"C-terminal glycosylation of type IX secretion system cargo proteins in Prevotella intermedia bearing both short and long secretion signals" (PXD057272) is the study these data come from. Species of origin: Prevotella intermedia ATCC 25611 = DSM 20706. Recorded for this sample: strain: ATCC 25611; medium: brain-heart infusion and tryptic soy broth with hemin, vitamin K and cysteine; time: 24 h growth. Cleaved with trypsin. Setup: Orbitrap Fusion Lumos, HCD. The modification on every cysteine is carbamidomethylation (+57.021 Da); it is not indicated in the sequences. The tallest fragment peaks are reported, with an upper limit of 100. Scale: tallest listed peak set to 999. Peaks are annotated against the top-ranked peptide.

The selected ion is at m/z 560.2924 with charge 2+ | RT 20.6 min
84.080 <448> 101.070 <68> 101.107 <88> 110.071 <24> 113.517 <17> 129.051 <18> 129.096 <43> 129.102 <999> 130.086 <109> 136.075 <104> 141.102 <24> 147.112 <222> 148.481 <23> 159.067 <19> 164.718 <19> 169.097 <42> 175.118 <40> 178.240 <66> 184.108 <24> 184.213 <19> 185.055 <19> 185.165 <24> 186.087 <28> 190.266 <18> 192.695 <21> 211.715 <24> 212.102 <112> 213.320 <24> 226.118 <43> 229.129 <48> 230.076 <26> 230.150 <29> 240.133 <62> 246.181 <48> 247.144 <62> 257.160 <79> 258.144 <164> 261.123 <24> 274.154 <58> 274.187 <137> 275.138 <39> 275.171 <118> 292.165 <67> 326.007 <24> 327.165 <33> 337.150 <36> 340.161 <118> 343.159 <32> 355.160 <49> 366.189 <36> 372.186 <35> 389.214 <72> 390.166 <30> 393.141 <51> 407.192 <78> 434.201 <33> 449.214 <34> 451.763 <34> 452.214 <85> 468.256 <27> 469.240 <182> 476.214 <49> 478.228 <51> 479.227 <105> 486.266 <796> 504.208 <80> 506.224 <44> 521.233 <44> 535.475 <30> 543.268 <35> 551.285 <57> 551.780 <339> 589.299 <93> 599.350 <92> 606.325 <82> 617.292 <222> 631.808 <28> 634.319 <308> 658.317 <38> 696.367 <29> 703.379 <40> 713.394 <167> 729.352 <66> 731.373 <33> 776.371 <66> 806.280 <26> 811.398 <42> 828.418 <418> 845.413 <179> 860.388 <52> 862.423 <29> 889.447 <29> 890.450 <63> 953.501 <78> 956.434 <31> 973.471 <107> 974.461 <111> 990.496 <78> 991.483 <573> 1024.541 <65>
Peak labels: 147.112 is y1 +K, 275.171 is y2 +Q, 389.214 is y3 +N, 486.266 is y4 +P, 599.350 is y5 +L, 713.394 is y6 +N, 828.418 is y7 +D, 991.483 is y8 +Y, 292.165 is b2 +KY, 407.192 is b3 +D, 521.233 is b4 +N, 261.123 is b4^2, 634.319 is b5 +L, 731.373 is b6 +P, 366.189 is b6^2, 845.413 is b7 +N, 973.471 is b8 +Q, 129.102 is y1-H2O, 130.086 is y1-NH3, 257.160 is y2-H2O, 258.144 is y2-NH3, 372.186 is y3-NH3, 468.256 is y4-H2O, 469.240 is y4-NH3, 696.367 is y6-NH3, 811.398 is y7-NH3, 974.461 is y8-NH3, 274.154 is b2-H2O, 275.138 is b2-NH3, 390.166 is b3-NH3, 504.208 is b4-NH3, 617.292 is b5-NH3, 101.107 is a1, 606.325 is a5, 703.379 is a6, 551.285 is precursor-H2O^2, 551.780 is precursor-NH3^2, 184.108 is int. PN-CO, 212.102 is int. PN, 230.076 is int. DN, 340.161 is int. PNQ, 343.159 is int. DNL, 393.141 is int. YDN, 506.224 is int. YDNL, 84.080 is immonium K-NH3, 101.070 is immonium Q, 136.075 is immonium Y
Call: KYDNLPNQK
Est. probability: 0.99
Mods: none
Molecular formula: C49H78N14O16
Precursor mass error: -1.6 ppm
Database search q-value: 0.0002
Residues whose order the peaks leave open: none